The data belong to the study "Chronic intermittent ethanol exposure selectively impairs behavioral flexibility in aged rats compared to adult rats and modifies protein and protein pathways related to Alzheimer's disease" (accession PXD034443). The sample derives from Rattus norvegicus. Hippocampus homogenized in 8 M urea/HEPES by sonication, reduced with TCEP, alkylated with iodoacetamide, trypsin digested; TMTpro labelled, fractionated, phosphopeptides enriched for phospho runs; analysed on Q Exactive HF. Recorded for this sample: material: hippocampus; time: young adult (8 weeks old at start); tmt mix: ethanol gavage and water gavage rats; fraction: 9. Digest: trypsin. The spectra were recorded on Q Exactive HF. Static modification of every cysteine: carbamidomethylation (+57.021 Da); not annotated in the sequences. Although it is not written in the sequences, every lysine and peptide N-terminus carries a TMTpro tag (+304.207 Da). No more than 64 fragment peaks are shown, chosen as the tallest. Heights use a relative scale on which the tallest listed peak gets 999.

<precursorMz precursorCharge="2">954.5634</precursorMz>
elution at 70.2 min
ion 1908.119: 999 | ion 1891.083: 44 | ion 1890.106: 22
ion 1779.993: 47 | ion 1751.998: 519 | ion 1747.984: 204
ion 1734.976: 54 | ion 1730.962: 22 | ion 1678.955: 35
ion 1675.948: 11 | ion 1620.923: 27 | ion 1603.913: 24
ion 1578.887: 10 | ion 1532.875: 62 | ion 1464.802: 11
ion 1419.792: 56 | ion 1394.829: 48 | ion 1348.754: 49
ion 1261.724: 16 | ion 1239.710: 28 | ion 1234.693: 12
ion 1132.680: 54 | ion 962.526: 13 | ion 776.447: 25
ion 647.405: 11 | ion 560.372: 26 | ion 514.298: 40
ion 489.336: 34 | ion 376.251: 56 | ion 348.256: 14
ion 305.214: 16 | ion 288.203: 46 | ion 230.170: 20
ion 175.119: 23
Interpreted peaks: y1 175.119, y2 288.203, tag ion 305.214, a1 348.256, b1 376.251, b2 489.336, y4 514.298, b3 560.372, b4 647.405, b5 776.447, b6 962.526, y6 1132.680, y7 1261.724, y8 1348.754, b7 1394.829, y9 1419.792, y10 1532.875, b9 1620.923, parent 1908.119
Possible peptides:
1. ALASEWKPEIR (99%)
Chemical formula: C75[13C]14H144N18[15N]4O23
Theoretical neutral mass: 1907.1126 Da
Bonds covered: 9 of 10
Protein: Neural cell adhesion molecule 1 (Ncam1, P13596)
Residues: 651-661
Organism: Rattus norvegicus
Stretches of unproven order: P8-E9